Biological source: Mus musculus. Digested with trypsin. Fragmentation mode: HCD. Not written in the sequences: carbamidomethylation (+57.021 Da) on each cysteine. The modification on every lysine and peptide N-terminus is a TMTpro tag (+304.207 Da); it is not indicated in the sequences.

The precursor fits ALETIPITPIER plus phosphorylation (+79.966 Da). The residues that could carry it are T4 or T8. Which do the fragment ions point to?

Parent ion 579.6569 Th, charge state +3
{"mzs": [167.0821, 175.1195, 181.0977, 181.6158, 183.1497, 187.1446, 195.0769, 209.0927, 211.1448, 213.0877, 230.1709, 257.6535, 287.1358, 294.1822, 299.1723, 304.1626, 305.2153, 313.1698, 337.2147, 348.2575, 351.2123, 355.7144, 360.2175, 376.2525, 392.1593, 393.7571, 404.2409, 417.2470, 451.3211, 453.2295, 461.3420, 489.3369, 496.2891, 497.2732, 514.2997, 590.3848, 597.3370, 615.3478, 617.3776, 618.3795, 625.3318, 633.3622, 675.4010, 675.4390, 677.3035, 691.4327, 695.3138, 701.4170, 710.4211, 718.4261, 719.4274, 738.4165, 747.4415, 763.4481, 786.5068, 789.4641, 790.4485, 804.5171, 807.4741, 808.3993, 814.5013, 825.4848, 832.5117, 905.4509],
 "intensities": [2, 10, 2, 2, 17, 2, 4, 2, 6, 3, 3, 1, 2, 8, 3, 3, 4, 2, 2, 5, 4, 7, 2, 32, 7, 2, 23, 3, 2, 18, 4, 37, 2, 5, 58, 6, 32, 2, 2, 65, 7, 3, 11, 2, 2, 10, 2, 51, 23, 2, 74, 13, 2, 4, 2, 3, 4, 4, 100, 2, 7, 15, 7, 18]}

Checked against y7++ at 453.2295, b4 at 719.4274 and y7 at 905.4509: T8 fits, no fit for T4. The residue carrying it is T8: ALETIPIT(ph)PIER.

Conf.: confident
Fragment matches: y1 = 175.1195 | internal-IP-CO = 183.1497 | internal-IP = 211.1448 | y4++ = 257.6535 | y2-NH3 = 287.1358 | y5-H3PO4++ = 299.1723 | y2 = 304.1626 | tag ion = 305.2153 | a1 = 348.2575 | y6-H3PO4++ = 355.7144 | b1 = 376.2525 | internal-PIT(ph) = 392.1593 | y7-H3PO4++ = 404.2409 | y3 = 417.2470 | y7++ = 453.2295 | a2 = 461.3420 | b2 = 489.3369 | y4-H2O = 496.2891 | y4-NH3 = 497.2732 | y4 = 514.2997 | a3 = 590.3848 | y5-H3PO4 = 597.3370 | b3 = 618.3795 | y5-H2O = 677.3035 | a4 = 691.4327 | y5 = 695.3138 | b4-H2O = 701.4170 | y6-H3PO4 = 710.4211 | b4 = 719.4274 | a5 = 804.5171 | y7-H3PO4 = 807.4741 | y6 = 808.3993 | b5-H2O = 814.5013 | b5 = 832.5117 | y7 = 905.4509